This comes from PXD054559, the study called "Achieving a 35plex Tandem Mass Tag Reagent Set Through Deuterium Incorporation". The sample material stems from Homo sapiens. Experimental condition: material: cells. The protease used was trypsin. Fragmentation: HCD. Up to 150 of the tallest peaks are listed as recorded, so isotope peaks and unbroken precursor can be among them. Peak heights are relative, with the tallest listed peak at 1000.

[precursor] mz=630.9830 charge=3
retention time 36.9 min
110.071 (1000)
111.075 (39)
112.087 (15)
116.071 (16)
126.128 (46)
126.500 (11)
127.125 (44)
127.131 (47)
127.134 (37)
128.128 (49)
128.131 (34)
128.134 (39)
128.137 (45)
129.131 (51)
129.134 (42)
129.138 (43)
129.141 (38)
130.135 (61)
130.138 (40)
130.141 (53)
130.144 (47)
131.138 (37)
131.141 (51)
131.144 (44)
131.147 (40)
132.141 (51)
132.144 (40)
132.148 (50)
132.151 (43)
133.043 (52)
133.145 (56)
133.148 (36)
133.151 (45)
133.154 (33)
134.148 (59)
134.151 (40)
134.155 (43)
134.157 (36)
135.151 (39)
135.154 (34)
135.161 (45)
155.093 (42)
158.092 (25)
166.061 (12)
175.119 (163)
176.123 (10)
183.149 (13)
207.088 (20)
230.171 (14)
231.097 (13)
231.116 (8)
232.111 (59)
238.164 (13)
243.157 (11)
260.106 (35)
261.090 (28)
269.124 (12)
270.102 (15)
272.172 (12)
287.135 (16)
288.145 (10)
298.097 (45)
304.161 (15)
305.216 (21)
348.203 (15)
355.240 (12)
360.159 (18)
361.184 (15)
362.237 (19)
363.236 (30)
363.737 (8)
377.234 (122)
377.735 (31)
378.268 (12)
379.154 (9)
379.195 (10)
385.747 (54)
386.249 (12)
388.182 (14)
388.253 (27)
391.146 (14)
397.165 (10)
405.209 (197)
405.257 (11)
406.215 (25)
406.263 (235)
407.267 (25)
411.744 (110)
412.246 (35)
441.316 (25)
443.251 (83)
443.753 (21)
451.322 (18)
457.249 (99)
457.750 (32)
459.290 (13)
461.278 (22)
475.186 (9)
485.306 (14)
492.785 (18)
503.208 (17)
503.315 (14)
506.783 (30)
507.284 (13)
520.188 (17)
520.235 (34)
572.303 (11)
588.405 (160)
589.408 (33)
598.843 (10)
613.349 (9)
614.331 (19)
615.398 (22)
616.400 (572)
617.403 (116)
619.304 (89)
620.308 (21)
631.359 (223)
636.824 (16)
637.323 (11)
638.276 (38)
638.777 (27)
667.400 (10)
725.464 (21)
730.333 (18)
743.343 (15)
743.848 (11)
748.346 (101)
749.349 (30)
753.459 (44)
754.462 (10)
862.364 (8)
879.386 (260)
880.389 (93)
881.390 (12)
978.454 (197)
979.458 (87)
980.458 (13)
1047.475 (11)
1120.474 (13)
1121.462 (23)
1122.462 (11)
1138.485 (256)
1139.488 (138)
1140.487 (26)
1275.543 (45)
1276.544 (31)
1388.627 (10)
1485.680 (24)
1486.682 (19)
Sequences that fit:
1. (tmtpro)-TPLHC(cam)VMEVDTER, 0.99
Matched intensity: 87%; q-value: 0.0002; Protein match: ATP-binding cassette sub-family F member 2 (ABCF2, Q9UG63)
Interpreted peaks:
* 110.071 = imm. H
* 111.075 = imm. H 13C
* 112.087 = imm. R-NH3
* 126.128 = tag reporter
* 127.125 = tag reporter
* 127.131 = tag reporter
* 127.134 = tag reporter
* 128.128 = tag reporter
* 128.131 = tag reporter
* 128.134 = tag reporter
* 128.137 = tag reporter
* 129.131 = tag reporter
* 129.134 = tag reporter
* 129.138 = tag reporter
* 129.141 = tag reporter
* 130.135 = tag reporter
* 130.138 = tag reporter
* 130.141 = tag reporter
* 130.144 = tag reporter
* 131.138 = tag reporter
* 131.141 = tag reporter
* 131.144 = tag reporter
* 131.147 = tag reporter
* 132.141 = tag reporter
* 132.144 = tag reporter
* 132.148 = tag reporter
* 132.151 = tag reporter
* 133.043 = imm. C(cam)
* 133.145 = tag reporter
* 133.148 = tag reporter
* 133.151 = tag reporter
* 133.154 = tag reporter
* 134.148 = tag reporter
* 134.151 = tag reporter
* 134.155 = tag reporter
* 134.157 = tag reporter
* 135.151 = tag reporter
* 135.154 = tag reporter
* 135.161 = tag reporter
* 158.092 = y1-NH3
* 175.119 = y1
* 176.123 = y1 13C
* 231.097 = int(TE)
* 231.116 = int(VM)
* 232.111 = int(C(cam)V-CO)
* 260.106 = int(C(cam)V)
* 261.090 = int(ME)
* 270.102 = int(HC(cam)-CO)
* 287.135 = y2-NH3
* 298.097 = int(HC(cam))
* 304.161 = y2
* 305.216 = whole tag
* 348.203 = int(PLH)
* 360.159 = int(VME)
* 377.234 = b4++
* 377.735 = b4++ 13C
* 378.268 = a1
* 388.182 = y3-NH3
* 391.146 = int(C(cam)VM)
* 397.165 = int(HC(cam)V)
* 405.209 = y3
* 406.215 = y3 13C
* 406.263 = b1
* 407.267 = b1 13C
* 457.249 = b5++
* 457.750 = b5++ 13C
* 475.186 = int(MEVD)
* 485.306 = b2-H2O
* 503.208 = y4-NH3
* 503.315 = b2
* 506.783 = b6++
* 507.284 = b6++ 13C
* 520.188 = int(C(cam)VME)
* 520.235 = y4
* 572.303 = b7++
* 588.405 = a3
* 589.408 = a3 13C
* 616.400 = b3
* 617.403 = b3 13C
* 619.304 = y5
* 620.308 = y5 13C
* 636.824 = b8++
* 637.323 = b8++ 13C
* 638.276 = y10++
* 638.777 = y10++ 13C
* 725.464 = a4
* 730.333 = y6-H2O
* 743.343 = y12++
* 743.848 = y12++ 13C
* 748.346 = y6
* 749.349 = y6 13C
* 753.459 = b4
* 754.462 = b4 13C
* 862.364 = y7-NH3
* 879.386 = y7
* 880.389 = y7 13C
* 881.390 = y7 13C2
* 978.454 = y8
* 979.458 = y8 13C
* 980.458 = y8 13C2
* 1120.474 = y9-H2O
* 1121.462 = y9-NH3
* 1122.462 = y9-NH3 13C
* 1138.485 = y9
* 1139.488 = y9 13C
* 1140.487 = y9 13C2
* 1275.543 = y10
* 1276.544 = y10 13C
* 1388.627 = y11
* 1485.680 = y12
* 1486.682 = y12 13C